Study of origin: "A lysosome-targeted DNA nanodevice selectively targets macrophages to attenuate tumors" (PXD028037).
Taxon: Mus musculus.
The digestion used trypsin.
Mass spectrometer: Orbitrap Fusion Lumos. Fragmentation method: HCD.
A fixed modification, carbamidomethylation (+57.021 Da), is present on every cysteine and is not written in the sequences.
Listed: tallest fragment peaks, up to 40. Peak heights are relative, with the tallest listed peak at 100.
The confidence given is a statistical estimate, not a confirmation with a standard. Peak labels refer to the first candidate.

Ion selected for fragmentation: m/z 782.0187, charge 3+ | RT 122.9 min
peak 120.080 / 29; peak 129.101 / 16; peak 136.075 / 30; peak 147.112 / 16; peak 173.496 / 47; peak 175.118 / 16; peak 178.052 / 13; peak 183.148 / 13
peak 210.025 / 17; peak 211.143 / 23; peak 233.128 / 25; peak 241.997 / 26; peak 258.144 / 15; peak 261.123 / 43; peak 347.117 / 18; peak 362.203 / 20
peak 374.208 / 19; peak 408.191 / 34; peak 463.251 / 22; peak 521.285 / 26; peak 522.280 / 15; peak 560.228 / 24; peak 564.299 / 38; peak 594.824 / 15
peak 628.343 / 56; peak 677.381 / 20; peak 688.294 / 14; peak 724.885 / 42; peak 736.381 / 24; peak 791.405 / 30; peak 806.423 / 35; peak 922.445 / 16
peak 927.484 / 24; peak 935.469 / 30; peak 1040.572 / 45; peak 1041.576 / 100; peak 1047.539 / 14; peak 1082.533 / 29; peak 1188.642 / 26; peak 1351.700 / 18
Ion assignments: 147.112 [y1]; 362.203 [y3]; 463.251 [y4]; 564.299 [y5]; 677.381 [y6]; 806.423 [y7]; 935.469 [y8]; 1082.533 [y9]; 347.117 [b2]; 560.228 [b4]; 688.294 [b5]; 129.101 [y1-H2O]; 258.144 [y2-NH3]; 120.080 [F immonium]
Shortlist:
  WCNVQSTQEEFEELTTSQK: 0.99
Mods: only the fixed ones | Elemental formula: C99H150N26O38S | Monoisotopic mass: 2343.0325 Da | Backbone bonds with an ion: 11 of 18 | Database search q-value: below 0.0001 | Neutral mass: 2343.034 Da | Residues the ladder does not order: W1-C2, N3-V4, S6-E10, S17-Q18